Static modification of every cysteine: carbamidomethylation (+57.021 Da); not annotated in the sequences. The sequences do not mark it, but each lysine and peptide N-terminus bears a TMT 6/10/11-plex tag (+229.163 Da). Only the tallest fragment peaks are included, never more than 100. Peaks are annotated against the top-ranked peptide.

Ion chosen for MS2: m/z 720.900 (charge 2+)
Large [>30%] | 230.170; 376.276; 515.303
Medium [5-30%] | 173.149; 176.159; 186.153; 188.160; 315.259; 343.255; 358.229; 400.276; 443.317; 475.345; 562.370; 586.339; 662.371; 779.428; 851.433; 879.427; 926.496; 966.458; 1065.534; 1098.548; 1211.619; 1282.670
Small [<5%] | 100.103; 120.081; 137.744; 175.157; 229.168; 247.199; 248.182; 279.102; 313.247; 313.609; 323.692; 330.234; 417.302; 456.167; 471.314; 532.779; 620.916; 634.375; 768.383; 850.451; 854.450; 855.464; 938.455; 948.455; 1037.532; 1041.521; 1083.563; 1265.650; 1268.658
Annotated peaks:
immonium F: 120.081
cleaved tag: 230.170
a1: 315.259
b1: 343.255
y1: 376.276
b2: 400.276
y2: 475.345
b3: 515.303
y3: 562.370
a4: 634.375
b4: 662.371
y5: 779.428
a6: 851.433
b6: 879.427
y6: 926.496
a7: 938.455
b7-H2O: 948.455
b7: 966.458
a8: 1037.532
y7: 1041.521
b8: 1065.534
y8: 1098.548
Plausible peptides:
1) LGDFGCSVK: confident
Mods: only the fixed ones
Elemental formula: C58[13C]8H107N13[15N]2O18S
Calculated mass: 1439.7848 Da
Matched intensity: 73%
Source protein: Mitogen-activated protein kinase kinase kinase 4 (MAP3K4, Q9Y6R4)
Species: Homo sapiens
Observed mass: 1439.785 Da
Order taken from the database: G5-C6

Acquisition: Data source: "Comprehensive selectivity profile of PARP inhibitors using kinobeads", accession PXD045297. Sample organism: Homo sapiens. Enzyme used for proteolysis: trypsin.